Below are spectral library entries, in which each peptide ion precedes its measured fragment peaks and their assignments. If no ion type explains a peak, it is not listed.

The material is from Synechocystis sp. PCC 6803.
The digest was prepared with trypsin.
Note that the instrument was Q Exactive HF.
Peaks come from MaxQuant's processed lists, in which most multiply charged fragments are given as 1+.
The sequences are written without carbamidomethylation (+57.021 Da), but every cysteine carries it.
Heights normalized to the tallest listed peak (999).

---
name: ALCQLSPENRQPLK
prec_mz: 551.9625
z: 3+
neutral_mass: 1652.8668
x: [157.1334, 133.0429, 981.5474, 129.1021, 185.1281, 147.1127, 1469.7469, 130.0863, 1068.5767, 357.2489, 402.1802, 646.8527, 345.1576, 755.4510]
i: [999, 459, 293, 281, 240, 188, 183, 154, 121, 120, 109, 67, 52, 41]
ann: ["a2+", "immonium C(cam)", "y8+", "y1-H2O+", "b2+", "y1+", "y12+", "y1-NH3+", "y9+", "y3+", "int. LCQ", "y11-NH3++", "b3+", "y6+"]
Match confidence: 0.99

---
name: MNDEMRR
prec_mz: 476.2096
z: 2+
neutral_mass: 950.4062
x: [951.4115, 104.0531, 175.1186, 591.3018, 803.3447, 689.3022, 112.0870, 246.0902, 777.3004, 574.2755, 445.2335, 361.1167, 229.0639, 402.1761, 410.6889, 706.3279, 287.1496, 314.1925, 749.3052, 158.0922, 490.1590, 467.6968, 462.2595]
i: [999, 506, 433, 210, 205, 168, 134, 103, 89, 65, 61, 45, 40, 39, 38, 35, 34, 30, 28, 28, 24, 23, 18]
ann: ["p+", "immonium M", "y1+", "y4+", "y6-NH3+", "y5-NH3+", "immonium R-NH3", "b2+", "b6+", "y4-NH3+", "y3-NH3+", "b3+", "b2-NH3+", "y6-NH3++", "y6++", "y5+", "y4-H2O++", "y2-NH3+", "a6+", "y1-NH3+", "b4+", "p-NH3++", "y3+"]
Match confidence: 0.99

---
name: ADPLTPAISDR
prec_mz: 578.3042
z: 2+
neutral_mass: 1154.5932
x: [658.3511, 759.3979, 312.1911, 175.1188, 284.1238, 872.4819, 294.1805, 187.0710, 969.5321, 329.6791, 498.2546, 397.2073, 490.2620, 371.1971, 377.1768]
i: [999, 359, 246, 112, 90, 77, 62, 46, 46, 37, 35, 32, 27, 19, 17]
ann: ["y6+", "y7+", "int. PLT", "y1+", "b3+", "y8+", "int. PLT-H2O", "b2+", "y9+", "y6++", "b5+", "b4+", "y4+", "y7-H2O++", "y3+"]
Match confidence: 0.99

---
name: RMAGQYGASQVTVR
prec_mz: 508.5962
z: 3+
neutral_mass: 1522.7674
x: [136.0755, 544.2652, 689.3930, 474.3028, 764.3492, 817.4515, 375.2342, 602.3610, 760.4298, 175.1187, 835.3867, 216.0975, 516.2702, 416.2063, 807.3922, 707.3280, 101.0712, 679.3334, 585.3343, 980.5142, 747.3237, 221.0918, 799.4412, 129.0658, 1050.4750, 274.1867, 359.1852, 736.3541, 104.0531, 198.0870, 186.0870, 922.4182, 904.4071, 382.6784, 742.4200, 201.1232, 672.3654, 358.2072, 173.1282, 257.1602, 158.0922, 288.1482, 671.3813]
i: [999, 792, 498, 450, 359, 340, 325, 226, 197, 180, 174, 145, 116, 108, 108, 102, 97, 91, 85, 74, 60, 58, 52, 47, 42, 41, 39, 38, 37, 36, 34, 33, 30, 29, 29, 28, 25, 24, 21, 21, 18, 17, 17]
ann: ["immonium Y", "b5+", "y6+", "y4+", "b7+", "y8+", "y3+", "y5+", "y7+", "y1+", "b8+", "int. SQ", "a5+", "b4+", "a8+", "b6+", "immonium Q", "a6+", "y5-NH3+", "y9+", "b7-NH3+", "int. YG", "y8-H2O+", "int. AG", "b10+", "y2+", "b3+", "a7+", "immonium M", "int. SQ-H2O", "int. GQ", "b9+", "b9-H2O+", "b7++", "y7-H2O+", "int. VT", "y6-NH3+", "y3-NH3+", "int. VT-CO", "y2-NH3+", "y1-NH3+", "b2+", "y6-H2O+"]
Match confidence: 0.99

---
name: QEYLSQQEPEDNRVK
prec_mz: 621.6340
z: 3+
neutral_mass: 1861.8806
x: [857.4463, 136.0755, 1329.6373, 101.0712, 258.1081, 516.3243, 129.1022, 216.0975, 986.4886, 516.2447, 404.1446, 240.0976, 102.0553, 230.1131, 731.3348, 241.0815, 249.1592, 859.3924, 603.2777, 631.3519, 1114.5468, 147.1126, 1442.7211, 403.1605, 130.0862, 988.4318, 968.4774, 760.3936, 344.1558, 473.1983, 201.1231, 421.1704, 1605.7844, 1225.5807, 277.1539, 839.4346, 227.1022, 517.2277, 840.4219, 199.1075, 549.2646, 1097.5226, 198.0869]
i: [999, 622, 208, 195, 188, 151, 126, 116, 115, 97, 90, 88, 87, 81, 79, 74, 73, 71, 68, 64, 61, 58, 56, 54, 48, 48, 48, 47, 47, 47, 44, 43, 43, 43, 40, 38, 28, 26, 26, 21, 19, 19, 18]
ann: ["y7+", "immonium Y", "y11+", "a1+", "b2+", "y4+", "y1-H2O+", "int. SQ", "y8+", "b4-H2O+", "b3-NH3+", "b2-H2O+", "immonium E", "a2+", "b6-H2O+", "b2-NH3+", "int. YL-CO", "b7-H2O+", "b5-H2O+", "y5+", "y9+", "y1+", "y12+", "b3-H2O+", "y1-NH3+", "b8-H2O+", "y8-H2O+", "y6+", "int. SQQ", "int. SQQE", "int. LS", "b3+", "y13+", "y10-NH3+", "int. YL", "y7-H2O+", "int. EP", "b4-NH3+", "y7-NH3+", "int. EP-CO", "y9-NH3++", "y9-NH3+", "int. SQ-H2O"]
Match confidence: 0.99